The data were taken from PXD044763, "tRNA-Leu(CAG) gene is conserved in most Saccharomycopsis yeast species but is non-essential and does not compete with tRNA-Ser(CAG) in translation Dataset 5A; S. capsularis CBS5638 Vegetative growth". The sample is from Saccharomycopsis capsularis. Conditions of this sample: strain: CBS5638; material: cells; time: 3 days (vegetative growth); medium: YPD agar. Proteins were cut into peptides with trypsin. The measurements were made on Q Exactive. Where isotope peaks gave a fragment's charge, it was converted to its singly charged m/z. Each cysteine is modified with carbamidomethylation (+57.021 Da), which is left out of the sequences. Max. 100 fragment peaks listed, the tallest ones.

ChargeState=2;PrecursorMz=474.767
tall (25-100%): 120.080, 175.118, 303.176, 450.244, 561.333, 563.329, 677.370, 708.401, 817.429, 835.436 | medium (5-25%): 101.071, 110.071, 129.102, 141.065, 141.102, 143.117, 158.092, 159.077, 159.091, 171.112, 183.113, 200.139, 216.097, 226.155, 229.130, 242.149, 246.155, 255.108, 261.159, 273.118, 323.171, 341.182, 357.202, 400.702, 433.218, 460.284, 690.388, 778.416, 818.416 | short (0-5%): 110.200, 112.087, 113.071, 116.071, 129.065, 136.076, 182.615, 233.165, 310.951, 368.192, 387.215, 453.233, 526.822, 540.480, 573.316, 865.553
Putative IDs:
1. IGTNIFGAR (confidence 0.99)
Modified residues: none
Chemical formula: C42H69N13O12
Theoretical neutral mass: 947.5189 Da
Backbone bonds with an ion: 8 of 8
Measured neutral mass: 947.519 Da
Stretches of unproven order: none
Matched peaks:
| m/z | ion |
|---|---|
| 101.071 | int GA-CO |
| 112.087 | Imm-R-NH3 |
| 120.080 | Imm-F |
| 129.065 | int GA |
| 141.065 | int GT-H2O |
| 143.117 | a2 |
| 158.092 | y1-NH3 |
| 159.077 | int GT |
| 171.112 | b2 |
| 175.118 | y1 |
| 216.097 | int TN |
| 229.130 | y2-NH3 |
| 233.165 | int IF-CO |
| 246.155 | y2 |
| 255.108 | int GTN-H2O |
| 261.159 | int IF |
| 273.118 | int GTN |
| 303.176 | y3 |
| 368.192 | b4-H2O |
| 433.218 | y4-NH3 |
| 450.244 | y4 |
| 563.329 | y5 |
| 677.370 | y6 |
| 778.416 | y7 |
| 817.429 | y8-H2O |
| 818.416 | y8-NH3 |
| 835.436 | y8 |